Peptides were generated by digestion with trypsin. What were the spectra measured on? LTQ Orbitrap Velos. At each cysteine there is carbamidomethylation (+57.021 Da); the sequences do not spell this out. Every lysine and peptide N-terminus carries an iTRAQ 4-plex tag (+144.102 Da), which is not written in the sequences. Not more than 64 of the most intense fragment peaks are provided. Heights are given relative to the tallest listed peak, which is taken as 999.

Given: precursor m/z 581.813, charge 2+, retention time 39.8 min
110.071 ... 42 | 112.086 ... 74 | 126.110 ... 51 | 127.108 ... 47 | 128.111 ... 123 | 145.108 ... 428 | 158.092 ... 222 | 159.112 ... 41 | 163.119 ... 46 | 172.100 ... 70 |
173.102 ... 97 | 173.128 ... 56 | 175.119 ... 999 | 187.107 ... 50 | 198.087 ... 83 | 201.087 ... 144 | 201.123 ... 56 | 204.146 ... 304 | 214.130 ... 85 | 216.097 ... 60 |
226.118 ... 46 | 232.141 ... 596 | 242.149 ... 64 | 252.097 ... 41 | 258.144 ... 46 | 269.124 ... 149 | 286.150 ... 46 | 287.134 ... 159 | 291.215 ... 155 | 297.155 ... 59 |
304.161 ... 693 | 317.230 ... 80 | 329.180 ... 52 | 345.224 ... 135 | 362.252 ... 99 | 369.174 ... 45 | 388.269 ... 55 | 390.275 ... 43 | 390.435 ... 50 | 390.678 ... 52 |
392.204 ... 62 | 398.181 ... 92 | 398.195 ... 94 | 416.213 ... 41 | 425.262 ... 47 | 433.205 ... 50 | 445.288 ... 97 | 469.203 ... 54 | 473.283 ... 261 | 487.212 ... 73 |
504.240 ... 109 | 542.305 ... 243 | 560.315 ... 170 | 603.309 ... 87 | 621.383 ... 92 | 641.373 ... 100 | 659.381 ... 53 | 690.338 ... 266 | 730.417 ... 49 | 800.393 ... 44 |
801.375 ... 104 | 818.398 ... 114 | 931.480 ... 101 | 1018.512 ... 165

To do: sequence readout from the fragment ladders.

The precursor is at m/z 581.813, its charge is 2+, and its neutral mass is 1161.611 Da.

y series, read from the C-terminus, beginning at water plus a proton (19.018):
y1 175.119: +156.101 = R
y2 304.161: +129.042 = E
y3 433.205: +129.044 = E
y4 504.240: +71.035 = A
y5 603.309: +99.069 = V
y6 690.338: +87.029 = S
y7 818.398: +128.060 = Q
y8 931.480: +113.082 = L/I
End of the y ladder to MH+: 231.14 = S with the terminal +144.10

b ions: N-terminus first, starting mass one proton (1.007):
b1 232.141: +231.134 = S with the terminal +144.10
b2 345.224: +113.083 = L/I
b3 473.283: +128.059 = Q
b4 560.315: +87.032 = S
b5 659.381: +99.066 = V
b6 730.417: +71.036 = A
Spacing between the final b ion and MH+ minus water: 414.19 = a gap that this step does not resolve

The assignment is SLQSVAEER, and calculation gives its mass as 1161.611 Da. The ladders do not distinguish L from I.

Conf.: high, 99%
Annotated peaks: 112.086: Imm-R-NH3, 145.108: tag ion, 158.092: y1-NH3+, 159.112: SV-CO internal, 175.119: y1+, 187.107: SV internal, 198.087: QS-H2O internal, 201.087: AE internal, 204.146: a1+, 216.097: QS internal, 232.141: b1+, 242.149: LQ internal, 258.144: SVA internal, 286.150: y2-H2O+, 287.134: y2-NH3+, 304.161: y2+, 317.230: a2+, 329.180: LQS internal, 345.224: b2+, 433.205: y3+, 445.288: a3+, 473.283: b3+, 487.212: y4-NH3+, 504.240: y4+, 542.305: b4-H2O+, 560.315: b4+, 603.309: y5+, 641.373: b5-H2O+, 659.381: b5+, 690.338: y6+, 730.417: b6+, 800.393: y7-H2O+, 801.375: y7-NH3+, 818.398: y7+, 931.480: y8+